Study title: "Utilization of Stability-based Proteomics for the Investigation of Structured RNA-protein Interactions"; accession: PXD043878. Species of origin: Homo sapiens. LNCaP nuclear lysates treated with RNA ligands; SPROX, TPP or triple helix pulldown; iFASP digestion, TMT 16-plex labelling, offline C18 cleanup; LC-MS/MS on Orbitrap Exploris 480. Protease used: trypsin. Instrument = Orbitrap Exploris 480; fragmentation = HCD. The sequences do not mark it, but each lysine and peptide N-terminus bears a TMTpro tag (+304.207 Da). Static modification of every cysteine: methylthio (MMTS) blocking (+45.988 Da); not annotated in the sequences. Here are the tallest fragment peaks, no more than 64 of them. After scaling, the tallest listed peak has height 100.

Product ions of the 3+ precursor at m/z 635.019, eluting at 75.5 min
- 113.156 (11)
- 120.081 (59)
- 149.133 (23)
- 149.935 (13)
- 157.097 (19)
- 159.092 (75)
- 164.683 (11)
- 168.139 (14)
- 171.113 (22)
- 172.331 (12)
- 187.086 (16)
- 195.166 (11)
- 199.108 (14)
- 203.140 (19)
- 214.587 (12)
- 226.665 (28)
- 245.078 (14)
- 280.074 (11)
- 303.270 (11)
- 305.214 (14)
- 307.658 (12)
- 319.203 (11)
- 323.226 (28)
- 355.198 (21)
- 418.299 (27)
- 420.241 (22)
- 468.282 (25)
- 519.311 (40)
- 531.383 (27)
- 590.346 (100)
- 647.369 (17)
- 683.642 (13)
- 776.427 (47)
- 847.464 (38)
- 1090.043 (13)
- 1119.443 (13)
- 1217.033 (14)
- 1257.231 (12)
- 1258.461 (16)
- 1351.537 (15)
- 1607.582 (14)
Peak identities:
203.140  y2
420.241  b1
519.311  b2
590.346  b3
776.427  b4
847.464  b5
355.198  internal PSIG
468.282  internal PSIGL
159.092  immonium W
305.214  intact tag
Best match: DVAWAPSIGLPTSTIA, fairly confident
Calculated mass: 1902.0423 Da
Explained intensity: 43%
Backbone bonds with an ion: 6 of 15
Source protein: Protein SEC13 homolog (SEC13, P55735)